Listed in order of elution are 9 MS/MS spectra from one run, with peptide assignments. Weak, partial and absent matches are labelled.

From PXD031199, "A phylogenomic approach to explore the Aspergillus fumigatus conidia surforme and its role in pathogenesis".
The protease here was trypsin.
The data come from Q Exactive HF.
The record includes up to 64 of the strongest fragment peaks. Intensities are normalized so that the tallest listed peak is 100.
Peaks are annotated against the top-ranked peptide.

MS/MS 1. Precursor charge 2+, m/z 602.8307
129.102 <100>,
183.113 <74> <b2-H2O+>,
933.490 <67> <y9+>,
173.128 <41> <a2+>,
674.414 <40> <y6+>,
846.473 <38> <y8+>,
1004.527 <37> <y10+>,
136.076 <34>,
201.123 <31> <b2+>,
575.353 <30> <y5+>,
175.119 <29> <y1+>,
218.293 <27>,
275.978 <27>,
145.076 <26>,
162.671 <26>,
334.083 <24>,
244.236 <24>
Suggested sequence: VTASGDVITVSR - 0.99
Precursor neutral mass: 1203.647 Da | Specificity: one end was not made by the enzyme

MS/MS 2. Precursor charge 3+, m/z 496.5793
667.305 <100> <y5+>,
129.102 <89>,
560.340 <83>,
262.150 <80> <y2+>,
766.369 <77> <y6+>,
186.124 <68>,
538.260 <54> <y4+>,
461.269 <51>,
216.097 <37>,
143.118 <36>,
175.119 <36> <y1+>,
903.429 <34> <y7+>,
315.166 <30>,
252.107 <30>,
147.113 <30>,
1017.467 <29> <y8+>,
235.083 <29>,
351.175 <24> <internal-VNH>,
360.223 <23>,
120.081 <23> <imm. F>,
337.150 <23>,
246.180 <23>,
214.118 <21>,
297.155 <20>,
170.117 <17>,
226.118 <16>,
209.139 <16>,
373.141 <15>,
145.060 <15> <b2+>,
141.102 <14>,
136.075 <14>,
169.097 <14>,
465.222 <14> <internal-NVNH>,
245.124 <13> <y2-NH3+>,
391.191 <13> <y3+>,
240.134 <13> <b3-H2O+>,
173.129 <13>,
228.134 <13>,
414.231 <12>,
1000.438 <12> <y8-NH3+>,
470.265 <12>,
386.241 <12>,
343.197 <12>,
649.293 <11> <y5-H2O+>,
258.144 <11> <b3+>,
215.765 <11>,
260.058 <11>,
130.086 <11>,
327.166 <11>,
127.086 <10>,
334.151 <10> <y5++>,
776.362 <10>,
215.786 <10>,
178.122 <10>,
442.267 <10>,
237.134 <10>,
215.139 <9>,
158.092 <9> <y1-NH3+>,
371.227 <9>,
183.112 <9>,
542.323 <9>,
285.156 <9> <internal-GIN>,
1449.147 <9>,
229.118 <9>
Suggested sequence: SGINVNHVEFESR - 0.99
Precursor neutral mass: 1486.716 Da | Specificity: one end was not made by the enzyme

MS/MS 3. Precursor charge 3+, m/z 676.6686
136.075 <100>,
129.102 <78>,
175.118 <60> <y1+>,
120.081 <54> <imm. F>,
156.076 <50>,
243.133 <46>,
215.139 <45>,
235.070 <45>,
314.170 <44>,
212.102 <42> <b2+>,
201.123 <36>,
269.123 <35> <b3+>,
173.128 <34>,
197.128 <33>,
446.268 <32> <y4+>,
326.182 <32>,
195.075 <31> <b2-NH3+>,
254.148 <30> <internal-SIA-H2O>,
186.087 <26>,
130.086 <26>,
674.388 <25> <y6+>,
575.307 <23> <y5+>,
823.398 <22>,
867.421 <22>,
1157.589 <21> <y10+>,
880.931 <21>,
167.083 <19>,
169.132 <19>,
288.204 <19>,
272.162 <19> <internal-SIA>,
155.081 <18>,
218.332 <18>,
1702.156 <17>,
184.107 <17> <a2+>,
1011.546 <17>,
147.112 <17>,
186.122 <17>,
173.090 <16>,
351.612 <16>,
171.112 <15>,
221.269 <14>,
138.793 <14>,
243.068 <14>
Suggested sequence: NPGNFANRPQEEVESIAR - 0.90
Precursor neutral mass: 2026.984 Da | Specificity: one end was not made by the enzyme

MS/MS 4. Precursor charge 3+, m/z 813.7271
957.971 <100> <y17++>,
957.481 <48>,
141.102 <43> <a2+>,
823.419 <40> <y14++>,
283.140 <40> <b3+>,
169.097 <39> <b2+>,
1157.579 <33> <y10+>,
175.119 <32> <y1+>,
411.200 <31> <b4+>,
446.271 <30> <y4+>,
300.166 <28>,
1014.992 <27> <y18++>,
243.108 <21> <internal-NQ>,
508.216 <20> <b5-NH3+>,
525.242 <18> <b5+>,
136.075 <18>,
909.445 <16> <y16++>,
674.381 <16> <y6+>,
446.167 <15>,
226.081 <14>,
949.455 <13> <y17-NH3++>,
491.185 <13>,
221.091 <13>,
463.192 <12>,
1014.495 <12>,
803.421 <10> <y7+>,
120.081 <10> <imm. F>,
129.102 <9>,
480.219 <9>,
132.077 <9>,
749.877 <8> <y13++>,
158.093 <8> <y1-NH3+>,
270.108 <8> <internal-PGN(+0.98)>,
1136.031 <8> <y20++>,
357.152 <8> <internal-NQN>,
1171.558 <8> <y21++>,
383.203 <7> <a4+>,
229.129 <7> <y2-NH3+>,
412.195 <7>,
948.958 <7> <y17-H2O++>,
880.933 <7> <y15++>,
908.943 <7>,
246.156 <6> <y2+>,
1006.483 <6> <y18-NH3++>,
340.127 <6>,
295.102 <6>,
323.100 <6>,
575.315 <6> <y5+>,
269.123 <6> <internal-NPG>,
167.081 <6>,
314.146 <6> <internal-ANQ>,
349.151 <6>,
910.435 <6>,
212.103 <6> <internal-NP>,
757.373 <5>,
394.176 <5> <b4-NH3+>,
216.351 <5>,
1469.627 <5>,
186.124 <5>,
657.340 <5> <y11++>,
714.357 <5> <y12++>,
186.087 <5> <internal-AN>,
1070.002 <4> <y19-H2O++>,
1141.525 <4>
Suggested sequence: PANQNPGN(+0.98)FANRPQEEVESIAR - 0.99
Precursor neutral mass: 2438.159 Da

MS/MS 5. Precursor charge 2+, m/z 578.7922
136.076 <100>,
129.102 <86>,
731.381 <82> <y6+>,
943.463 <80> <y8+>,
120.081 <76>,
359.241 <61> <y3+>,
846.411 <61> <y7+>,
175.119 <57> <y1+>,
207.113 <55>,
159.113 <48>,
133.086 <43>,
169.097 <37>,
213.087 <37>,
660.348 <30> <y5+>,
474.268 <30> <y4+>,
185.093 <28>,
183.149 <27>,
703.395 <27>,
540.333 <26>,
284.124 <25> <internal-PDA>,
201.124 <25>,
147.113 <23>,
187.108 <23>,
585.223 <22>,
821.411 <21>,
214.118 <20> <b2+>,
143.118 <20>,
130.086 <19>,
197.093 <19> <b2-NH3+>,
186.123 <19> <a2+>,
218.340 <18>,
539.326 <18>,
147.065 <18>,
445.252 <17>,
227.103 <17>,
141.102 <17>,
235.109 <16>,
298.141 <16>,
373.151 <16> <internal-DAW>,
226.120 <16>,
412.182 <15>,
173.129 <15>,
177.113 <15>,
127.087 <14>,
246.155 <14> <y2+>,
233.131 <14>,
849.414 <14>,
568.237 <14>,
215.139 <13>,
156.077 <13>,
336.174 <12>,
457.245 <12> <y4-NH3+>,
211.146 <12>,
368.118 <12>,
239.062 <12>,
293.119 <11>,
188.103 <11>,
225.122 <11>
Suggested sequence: VNPDAWDIAR - 0.99
Precursor neutral mass: 1155.570 Da | Specificity: one end was not made by the enzyme

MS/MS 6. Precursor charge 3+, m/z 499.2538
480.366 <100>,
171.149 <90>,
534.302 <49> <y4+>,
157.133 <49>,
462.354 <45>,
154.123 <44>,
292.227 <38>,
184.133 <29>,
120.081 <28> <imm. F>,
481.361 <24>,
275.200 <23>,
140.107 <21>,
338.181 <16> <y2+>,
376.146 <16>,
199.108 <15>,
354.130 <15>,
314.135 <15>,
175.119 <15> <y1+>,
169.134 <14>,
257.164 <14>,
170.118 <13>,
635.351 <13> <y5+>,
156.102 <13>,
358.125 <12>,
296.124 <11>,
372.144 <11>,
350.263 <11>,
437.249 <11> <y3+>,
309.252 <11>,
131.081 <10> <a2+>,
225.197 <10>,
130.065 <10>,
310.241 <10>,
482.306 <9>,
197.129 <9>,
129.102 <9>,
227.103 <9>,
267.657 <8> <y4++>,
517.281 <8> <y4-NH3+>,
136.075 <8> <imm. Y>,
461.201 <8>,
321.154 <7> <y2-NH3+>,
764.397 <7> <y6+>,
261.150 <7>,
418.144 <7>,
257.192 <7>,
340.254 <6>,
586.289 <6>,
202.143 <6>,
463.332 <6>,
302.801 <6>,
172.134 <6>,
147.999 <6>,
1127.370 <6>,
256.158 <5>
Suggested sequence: ASPESFLETPVYR - 0.99
Precursor neutral mass: 1494.740 Da | Specificity: one end was not made by the enzyme

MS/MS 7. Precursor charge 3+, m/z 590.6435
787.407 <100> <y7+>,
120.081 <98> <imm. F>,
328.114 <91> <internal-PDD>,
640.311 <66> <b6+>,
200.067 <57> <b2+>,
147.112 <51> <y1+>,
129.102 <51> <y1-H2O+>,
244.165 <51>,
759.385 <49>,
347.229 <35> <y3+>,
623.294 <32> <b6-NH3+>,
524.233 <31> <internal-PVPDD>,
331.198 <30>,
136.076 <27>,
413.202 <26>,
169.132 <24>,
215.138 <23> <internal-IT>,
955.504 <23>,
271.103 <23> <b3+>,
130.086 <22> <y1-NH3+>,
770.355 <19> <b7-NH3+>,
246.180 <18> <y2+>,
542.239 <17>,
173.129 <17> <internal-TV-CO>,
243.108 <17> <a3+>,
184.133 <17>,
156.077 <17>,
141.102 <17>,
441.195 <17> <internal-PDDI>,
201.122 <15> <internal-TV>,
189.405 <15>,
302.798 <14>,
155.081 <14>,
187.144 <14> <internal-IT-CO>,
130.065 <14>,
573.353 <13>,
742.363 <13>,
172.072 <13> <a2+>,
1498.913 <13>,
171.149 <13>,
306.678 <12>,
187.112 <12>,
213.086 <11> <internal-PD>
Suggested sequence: (+27.99)-GNANVRFPVPDDITVK - 0.40; else another sequence or form - 0.60
Precursor neutral mass: 1768.909 Da

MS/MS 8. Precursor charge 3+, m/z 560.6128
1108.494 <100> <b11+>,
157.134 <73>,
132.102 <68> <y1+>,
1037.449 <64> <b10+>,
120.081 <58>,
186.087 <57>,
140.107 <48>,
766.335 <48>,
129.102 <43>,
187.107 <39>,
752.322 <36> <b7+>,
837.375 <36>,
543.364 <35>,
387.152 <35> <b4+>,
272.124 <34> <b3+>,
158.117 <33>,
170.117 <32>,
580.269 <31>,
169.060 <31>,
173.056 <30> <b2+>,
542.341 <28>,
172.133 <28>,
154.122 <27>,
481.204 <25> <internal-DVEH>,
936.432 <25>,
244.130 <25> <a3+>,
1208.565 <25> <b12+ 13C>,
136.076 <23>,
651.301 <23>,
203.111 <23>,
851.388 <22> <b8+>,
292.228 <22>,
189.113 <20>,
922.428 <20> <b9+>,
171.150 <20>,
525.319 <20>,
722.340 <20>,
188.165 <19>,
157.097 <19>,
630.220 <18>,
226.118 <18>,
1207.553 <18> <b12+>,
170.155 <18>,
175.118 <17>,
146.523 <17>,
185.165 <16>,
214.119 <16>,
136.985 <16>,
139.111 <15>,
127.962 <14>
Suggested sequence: DGVDVEHVADAVNAGVL - 0.99
Precursor neutral mass: 1678.817 Da | Specificity: one end was not made by the enzyme

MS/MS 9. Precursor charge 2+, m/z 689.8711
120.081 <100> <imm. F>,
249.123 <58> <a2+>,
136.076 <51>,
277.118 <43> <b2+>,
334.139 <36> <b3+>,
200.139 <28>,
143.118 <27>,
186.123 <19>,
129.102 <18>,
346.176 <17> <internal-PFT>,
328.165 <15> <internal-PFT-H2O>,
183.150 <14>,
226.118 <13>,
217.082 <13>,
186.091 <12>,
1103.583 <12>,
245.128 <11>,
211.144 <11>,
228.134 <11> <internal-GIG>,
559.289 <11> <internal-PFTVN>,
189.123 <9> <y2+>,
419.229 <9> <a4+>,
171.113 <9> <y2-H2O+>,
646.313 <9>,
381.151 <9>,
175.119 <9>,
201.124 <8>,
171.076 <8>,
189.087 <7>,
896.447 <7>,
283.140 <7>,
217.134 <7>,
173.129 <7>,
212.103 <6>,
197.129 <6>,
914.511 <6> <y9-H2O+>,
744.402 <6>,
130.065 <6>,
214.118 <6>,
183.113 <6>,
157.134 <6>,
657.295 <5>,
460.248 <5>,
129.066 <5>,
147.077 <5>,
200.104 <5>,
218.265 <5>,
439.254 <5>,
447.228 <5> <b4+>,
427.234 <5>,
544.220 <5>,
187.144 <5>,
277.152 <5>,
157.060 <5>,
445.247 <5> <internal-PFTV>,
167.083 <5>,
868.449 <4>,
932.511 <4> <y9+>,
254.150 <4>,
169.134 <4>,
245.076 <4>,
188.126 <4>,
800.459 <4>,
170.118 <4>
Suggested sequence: FEGIGKPFTVNLG - 0.35; else another sequence or form - 0.65
Precursor neutral mass: 1377.728 Da